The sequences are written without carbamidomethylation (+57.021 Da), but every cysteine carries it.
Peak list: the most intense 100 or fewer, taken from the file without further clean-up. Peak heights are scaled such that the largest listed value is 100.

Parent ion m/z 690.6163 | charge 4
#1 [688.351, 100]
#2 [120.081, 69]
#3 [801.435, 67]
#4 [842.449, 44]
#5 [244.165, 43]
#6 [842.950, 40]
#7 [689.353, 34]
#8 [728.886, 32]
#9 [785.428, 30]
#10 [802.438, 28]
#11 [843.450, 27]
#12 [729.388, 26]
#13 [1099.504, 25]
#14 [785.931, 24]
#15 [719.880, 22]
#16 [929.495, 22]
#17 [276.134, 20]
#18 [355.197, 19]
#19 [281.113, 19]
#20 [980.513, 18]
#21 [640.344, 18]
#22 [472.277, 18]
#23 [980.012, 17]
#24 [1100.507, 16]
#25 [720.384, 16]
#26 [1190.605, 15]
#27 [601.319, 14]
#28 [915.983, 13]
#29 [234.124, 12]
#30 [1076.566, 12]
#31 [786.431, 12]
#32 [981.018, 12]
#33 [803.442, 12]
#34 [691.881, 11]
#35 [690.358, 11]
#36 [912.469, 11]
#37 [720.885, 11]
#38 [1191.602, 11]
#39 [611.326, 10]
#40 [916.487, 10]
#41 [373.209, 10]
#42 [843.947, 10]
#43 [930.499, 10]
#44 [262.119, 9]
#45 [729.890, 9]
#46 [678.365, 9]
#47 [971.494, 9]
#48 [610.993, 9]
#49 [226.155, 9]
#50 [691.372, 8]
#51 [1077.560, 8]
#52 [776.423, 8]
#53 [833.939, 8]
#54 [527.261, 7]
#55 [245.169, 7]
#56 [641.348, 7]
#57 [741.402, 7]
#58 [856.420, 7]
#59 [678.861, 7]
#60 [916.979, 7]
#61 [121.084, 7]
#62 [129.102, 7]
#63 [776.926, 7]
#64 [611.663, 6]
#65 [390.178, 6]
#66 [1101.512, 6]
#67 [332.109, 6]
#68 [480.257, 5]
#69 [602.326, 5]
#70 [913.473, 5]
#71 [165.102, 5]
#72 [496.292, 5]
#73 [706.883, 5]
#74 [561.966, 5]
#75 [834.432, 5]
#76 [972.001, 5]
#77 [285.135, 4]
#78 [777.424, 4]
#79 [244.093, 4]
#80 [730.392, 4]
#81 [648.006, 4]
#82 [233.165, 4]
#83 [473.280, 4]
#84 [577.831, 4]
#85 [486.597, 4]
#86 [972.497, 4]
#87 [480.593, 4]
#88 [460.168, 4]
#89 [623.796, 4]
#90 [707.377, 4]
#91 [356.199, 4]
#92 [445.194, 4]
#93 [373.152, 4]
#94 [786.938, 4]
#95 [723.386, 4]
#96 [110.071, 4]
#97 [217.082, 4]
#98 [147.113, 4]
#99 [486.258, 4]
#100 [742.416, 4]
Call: KSNRAALHLYSNTLNFQISEVEPK (prob. 0.99)
Chemical formula: C122H195N35O38; Backbone bonds with an ion: 14 of 23; Measured neutral mass: 2758.436 Da
Peak labels: 688.35 (y6), 120.08 (immonium F), 801.44 (y7), 842.45 (b15^2), 244.17 (y2), 842.95 (b15^2 M+1), 689.35 (y6 M+1), 728.89 (b13^2), 785.43 (b14^2), 802.44 (y7 M+1), 843.45 (b15^2 M+2), 729.39 (b13^2 M+1), 785.93 (b14^2 M+1), 719.88 (b13-18^2), 929.50 (y8), 276.13 (internal FQ), 355.20 (y3-18), 980.51 (b17^2 M+1), 472.28 (y4), 980.01 (b17^2), 720.38 (b13-18^2 M+1), 1190.61 (y10), 601.32 (y5), 915.98 (b16^2), 234.12 (internal NF-28), 1076.57 (y9), 786.43 (b14^2 M+2), 981.02 (b17^2 M+2), 803.44 (y7 M+2), 690.36 (y6 M+2), 912.47 (y8-17), 720.89 (b13-18^2 M+2), 1191.60 (y10 M+1), 611.33 (b16^3 M+1), 916.49 (b16^2 M+1), 373.21 (y3), 843.95 (b15^2 M+3), 930.50 (y8 M+1), 262.12 (internal NF), 729.89 (b13^2 M+2), 678.37 (b12^2), 971.49 (b17-17^2), 610.99 (b16^3), 226.16 (y2-18), 1077.56 (y9 M+1), 776.42 (b14-18^2), 833.94 (b15-17^2), 245.17 (y2 M+1), 678.86 (b12^2 M+1), 121.08 (immonium F M+1), 129.10 (y1-18), 776.93 (b14-18^2 M+1), 611.66 (b16^3 M+2), 390.18 (internal NFQ), 602.33 (y5 M+1), 913.47 (y8-17 M+1), 496.29 (b9^2), 561.97 (b15^3), 972.00 (b17-17^2 M+1), 777.42 (b14-18^2 M+2), 730.39 (b13^2 M+3), 473.28 (y4 M+1), 577.83 (b10^2), 486.60 (b13^3 M+1), 972.50 (b17-17^2 M+2), 356.20 (y3-18 M+1), 445.19 (internal SEVE), 786.94 (b14^2 M+3), 110.07 (immonium H), 217.08 (internal SE), 147.11 (y1), 486.26 (b13^3)

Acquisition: This one is from Homo sapiens. Protein digestion was performed with trypsin. For these spectra the fragmentation method was HCD.